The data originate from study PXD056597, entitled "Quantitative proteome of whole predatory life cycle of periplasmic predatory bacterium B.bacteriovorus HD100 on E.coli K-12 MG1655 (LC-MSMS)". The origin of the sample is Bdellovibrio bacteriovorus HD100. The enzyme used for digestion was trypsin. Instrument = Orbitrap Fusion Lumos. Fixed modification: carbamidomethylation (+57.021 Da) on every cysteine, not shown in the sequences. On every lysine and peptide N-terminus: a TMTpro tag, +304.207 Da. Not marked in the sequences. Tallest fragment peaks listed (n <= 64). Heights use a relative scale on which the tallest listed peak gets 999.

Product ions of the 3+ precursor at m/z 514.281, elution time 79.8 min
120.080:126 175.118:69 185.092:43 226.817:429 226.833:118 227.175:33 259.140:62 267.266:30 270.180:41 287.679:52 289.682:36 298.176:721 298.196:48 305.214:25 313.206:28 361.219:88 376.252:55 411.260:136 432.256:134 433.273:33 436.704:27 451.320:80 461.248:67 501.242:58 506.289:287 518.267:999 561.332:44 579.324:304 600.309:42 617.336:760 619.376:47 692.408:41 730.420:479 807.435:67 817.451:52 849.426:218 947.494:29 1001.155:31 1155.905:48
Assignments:
y_1: 175.12
y_3: 361.22
y_4: 432.26
y_5: 579.32
y_6: 692.41
y_7: 807.44
b_2: 506.29
b_3: 619.38
b_5: 849.43
imm F: 120.08
intact tag: 305.21
Putative IDs:
1) SNLDDIFASVR (very strong)
Share of listed intensity explained: 23%; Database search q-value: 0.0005; Taxon: Bdellovibrio bacteriovorus; Precursor neutral mass: 1539.821 Da; Residues the ladder does not order: S1-N2, S9-V10